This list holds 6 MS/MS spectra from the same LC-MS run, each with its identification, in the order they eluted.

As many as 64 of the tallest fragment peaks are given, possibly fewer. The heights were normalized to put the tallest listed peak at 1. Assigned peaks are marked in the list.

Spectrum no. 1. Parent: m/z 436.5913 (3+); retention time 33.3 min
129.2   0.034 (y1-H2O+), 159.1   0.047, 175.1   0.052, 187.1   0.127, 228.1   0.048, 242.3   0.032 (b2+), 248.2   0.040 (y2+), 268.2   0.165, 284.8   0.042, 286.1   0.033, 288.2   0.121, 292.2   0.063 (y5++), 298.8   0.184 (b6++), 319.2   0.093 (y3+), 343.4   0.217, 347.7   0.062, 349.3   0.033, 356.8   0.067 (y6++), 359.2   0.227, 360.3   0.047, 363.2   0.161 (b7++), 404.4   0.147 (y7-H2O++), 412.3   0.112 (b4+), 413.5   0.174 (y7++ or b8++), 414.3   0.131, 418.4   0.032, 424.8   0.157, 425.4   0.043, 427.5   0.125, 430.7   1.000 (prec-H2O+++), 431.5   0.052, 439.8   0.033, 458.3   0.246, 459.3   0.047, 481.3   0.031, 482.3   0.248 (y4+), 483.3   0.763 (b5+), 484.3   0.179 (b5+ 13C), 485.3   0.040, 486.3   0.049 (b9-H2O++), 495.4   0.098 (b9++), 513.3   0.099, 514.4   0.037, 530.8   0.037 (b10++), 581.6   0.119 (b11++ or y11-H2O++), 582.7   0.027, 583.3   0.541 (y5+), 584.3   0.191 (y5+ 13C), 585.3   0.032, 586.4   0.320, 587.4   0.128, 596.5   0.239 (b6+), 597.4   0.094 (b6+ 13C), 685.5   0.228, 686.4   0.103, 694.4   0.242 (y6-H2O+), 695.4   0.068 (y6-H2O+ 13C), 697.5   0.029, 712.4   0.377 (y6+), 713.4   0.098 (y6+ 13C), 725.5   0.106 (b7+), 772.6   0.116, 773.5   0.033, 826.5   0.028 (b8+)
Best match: KLAVALETYATK (almost certain)
Chemical formula: C60H102N14O18; Calculated monoisotopic mass: 1306.7497 Da; Intensity explained: 63%; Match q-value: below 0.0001; From protein: Methylmalonyl-CoA carboxyltransferase (H641_04588, U1EZ43); Precursor neutral mass: 1306.752 Da

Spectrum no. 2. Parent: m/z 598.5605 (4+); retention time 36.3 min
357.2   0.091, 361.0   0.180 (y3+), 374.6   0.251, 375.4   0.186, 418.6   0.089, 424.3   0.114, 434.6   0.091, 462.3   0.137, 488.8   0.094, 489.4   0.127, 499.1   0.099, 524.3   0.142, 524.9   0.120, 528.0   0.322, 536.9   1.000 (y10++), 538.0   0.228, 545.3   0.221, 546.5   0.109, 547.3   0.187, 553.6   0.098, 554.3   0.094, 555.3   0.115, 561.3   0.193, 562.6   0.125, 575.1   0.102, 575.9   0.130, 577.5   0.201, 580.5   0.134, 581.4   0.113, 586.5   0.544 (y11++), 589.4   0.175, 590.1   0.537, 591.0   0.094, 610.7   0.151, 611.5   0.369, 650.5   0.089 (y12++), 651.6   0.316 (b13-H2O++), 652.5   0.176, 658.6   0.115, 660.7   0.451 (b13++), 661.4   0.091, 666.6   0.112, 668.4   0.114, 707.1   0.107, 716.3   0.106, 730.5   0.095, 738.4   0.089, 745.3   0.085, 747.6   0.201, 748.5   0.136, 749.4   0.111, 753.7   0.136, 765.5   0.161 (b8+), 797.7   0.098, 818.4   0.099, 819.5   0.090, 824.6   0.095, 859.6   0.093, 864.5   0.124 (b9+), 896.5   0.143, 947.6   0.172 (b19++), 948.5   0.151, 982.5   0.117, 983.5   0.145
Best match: TGGTIHVVVNNQVGFTATPHEGR (almost certain)
Chemical formula: C103H163N33O33; Calculated monoisotopic mass: 2390.2091 Da; Intensity explained: 28%; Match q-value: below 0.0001; From protein: Alpha-ketoglutarate decarboxylase (kgd, U1F1W3); Precursor neutral mass: 2390.213 Da

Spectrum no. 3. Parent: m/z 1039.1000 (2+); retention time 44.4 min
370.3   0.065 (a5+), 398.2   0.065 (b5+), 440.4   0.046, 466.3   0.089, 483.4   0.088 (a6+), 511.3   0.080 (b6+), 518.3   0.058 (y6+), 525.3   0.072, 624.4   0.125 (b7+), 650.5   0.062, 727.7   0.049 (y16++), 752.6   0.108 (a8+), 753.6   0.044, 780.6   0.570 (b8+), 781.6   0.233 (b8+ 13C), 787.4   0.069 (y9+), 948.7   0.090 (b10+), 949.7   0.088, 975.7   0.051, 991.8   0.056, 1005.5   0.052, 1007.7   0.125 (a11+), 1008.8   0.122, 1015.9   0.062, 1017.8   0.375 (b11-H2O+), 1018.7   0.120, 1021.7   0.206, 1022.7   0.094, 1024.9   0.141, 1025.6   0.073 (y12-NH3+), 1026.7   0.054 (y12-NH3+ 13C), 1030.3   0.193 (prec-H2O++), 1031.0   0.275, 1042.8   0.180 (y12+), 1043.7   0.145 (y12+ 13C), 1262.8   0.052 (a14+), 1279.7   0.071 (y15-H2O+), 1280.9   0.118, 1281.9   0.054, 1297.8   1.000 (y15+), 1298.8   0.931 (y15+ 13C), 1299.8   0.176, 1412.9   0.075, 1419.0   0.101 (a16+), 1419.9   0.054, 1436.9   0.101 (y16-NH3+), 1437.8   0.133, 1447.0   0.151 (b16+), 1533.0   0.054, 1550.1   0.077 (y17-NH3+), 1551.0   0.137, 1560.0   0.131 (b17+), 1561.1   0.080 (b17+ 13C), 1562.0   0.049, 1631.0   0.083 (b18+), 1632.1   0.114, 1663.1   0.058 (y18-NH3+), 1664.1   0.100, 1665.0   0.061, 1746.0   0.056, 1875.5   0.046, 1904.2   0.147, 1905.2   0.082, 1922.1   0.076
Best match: AAGVVLLRPASPGTGVIAGGSAR (highly likely)
Chemical formula: C90H157N29O27; Calculated monoisotopic mass: 2076.1804 Da; Intensity explained: 64%; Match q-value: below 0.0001; From protein: Small ribosomal subunit protein uS5 (rpsE, U1ETP5); Precursor neutral mass: 2076.185 Da

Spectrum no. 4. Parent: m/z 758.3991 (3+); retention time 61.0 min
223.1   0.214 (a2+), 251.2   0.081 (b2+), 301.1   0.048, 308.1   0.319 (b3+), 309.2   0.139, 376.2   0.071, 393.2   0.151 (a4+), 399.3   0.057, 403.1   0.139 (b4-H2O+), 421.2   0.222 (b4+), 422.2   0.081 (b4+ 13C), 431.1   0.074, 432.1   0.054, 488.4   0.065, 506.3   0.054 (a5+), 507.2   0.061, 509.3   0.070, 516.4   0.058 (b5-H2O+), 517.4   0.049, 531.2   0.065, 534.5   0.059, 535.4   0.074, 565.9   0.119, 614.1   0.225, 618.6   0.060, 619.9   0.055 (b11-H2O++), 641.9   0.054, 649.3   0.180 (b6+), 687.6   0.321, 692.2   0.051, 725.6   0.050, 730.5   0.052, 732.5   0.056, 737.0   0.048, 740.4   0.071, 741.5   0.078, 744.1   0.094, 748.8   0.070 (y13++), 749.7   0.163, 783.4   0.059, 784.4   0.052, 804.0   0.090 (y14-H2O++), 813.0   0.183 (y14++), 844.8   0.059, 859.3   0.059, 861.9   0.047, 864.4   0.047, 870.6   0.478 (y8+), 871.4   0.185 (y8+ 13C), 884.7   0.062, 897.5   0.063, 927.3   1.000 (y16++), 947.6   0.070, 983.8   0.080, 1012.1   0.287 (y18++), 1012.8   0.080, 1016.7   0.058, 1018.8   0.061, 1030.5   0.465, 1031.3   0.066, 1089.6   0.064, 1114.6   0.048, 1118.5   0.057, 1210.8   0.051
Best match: SYGLLDQNTYTFLVKPTANK (almost certain)
Chemical formula: C104H161N25O32; Calculated monoisotopic mass: 2272.1739 Da; Intensity explained: 50%; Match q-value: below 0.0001; From protein: Large ribosomal subunit protein uL23 (rplW, U1ETM8); Precursor neutral mass: 2272.175 Da

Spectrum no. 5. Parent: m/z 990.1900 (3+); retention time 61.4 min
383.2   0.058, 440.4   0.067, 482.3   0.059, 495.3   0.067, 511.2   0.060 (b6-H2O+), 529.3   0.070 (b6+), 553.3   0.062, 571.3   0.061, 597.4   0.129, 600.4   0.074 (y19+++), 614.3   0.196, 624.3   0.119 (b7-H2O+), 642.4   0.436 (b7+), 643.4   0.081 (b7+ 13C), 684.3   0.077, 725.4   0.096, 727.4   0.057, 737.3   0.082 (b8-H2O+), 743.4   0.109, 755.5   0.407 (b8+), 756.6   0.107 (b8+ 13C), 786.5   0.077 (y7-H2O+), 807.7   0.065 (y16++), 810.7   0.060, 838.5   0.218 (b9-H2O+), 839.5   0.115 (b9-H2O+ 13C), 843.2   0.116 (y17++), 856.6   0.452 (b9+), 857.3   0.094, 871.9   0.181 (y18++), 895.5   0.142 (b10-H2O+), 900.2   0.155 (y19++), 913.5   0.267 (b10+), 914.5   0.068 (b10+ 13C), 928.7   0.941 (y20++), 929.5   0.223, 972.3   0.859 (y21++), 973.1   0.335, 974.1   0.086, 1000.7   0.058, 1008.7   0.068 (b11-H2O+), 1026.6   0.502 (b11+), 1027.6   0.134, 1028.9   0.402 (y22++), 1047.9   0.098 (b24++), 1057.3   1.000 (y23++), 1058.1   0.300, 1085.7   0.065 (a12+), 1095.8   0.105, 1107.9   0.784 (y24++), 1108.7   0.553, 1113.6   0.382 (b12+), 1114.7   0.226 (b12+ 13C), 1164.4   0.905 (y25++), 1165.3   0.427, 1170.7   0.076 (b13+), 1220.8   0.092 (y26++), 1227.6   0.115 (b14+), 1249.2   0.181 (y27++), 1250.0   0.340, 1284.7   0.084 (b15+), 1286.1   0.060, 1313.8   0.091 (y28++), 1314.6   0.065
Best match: AAAEEGIITGISGGGALQAAGQVAARPEFAGK (highly likely)
Chemical formula: C128H210N38O43; Calculated monoisotopic mass: 2967.5414 Da; Intensity explained: 72%; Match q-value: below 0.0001; From protein: Cysteine synthase (H641_03205, U1FCR7); Precursor neutral mass: 2967.548 Da

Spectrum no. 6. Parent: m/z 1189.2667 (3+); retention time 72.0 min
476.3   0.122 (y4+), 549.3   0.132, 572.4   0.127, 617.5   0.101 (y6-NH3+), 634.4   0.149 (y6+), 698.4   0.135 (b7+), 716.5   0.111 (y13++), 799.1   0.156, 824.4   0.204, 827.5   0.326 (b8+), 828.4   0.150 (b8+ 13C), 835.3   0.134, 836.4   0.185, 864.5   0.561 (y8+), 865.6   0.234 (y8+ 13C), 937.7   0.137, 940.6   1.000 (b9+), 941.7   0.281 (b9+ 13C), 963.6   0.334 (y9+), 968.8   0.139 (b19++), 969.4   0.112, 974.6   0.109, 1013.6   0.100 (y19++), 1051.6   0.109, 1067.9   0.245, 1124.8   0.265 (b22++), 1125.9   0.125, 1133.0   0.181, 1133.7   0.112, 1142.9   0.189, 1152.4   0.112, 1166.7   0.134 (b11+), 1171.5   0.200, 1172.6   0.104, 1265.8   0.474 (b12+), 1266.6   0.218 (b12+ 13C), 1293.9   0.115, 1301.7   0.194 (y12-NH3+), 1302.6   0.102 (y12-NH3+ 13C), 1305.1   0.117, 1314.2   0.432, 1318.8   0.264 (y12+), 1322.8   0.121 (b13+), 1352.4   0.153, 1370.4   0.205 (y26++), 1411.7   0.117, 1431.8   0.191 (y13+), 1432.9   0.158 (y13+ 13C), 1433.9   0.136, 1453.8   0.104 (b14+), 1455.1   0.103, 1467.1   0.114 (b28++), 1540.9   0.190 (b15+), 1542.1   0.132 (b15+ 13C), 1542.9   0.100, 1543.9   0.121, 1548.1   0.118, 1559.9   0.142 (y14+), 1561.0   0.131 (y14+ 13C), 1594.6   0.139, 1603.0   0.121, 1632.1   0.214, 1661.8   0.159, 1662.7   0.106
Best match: RANEAGVELPEVGMSPAQVAQLQNLVDDGTLTDK (almost certain)
Chemical formula: C150H249N43O55S; Calculated monoisotopic mass: 3564.7730 Da; Intensity explained: 58%; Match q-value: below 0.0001; From protein: Aspartyl/glutamyl-tRNA(Asn/Gln) amidotransferase subunit B (gatB, A0A9X5LUB6); Precursor neutral mass: 3564.778 Da

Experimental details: Sample origin: Cutibacterium granulosum DSM 20700. Protease used: trypsin. The instrument in this experiment was Orbitrap Fusion Lumos; ions were fragmented by CID. The fragment scans are low resolution (about ±0.5 m/z).